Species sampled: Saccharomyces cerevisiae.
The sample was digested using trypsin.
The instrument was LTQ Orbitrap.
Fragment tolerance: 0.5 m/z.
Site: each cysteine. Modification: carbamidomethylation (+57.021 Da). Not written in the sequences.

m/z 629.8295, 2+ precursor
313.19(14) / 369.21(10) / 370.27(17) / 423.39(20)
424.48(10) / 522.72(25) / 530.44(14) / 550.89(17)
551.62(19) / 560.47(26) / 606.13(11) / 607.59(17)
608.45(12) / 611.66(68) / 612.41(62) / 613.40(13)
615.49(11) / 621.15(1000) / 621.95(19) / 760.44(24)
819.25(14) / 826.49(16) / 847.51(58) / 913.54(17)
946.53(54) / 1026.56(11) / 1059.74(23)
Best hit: QAIVSEAHTFR
Conf.: almost certain, 99%
Calculated monoisotopic mass: 1257.6466 Da; Share of listed intensity explained: 74%; Bond coverage: 5 of 10; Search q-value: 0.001; From protein: Actin-regulating kinase 1 (ARK1, P53974); Organism: Saccharomyces cerevisiae; Residues whose order the peaks leave open: Q1-A2, E6-A7, H8-R11
Annotation: [(560.47, "y4"), (760.44, "y6"), (847.51, "y7"), (946.53, "y8"), (1059.74, "y9"), (621.15, "precursor-H2O++")]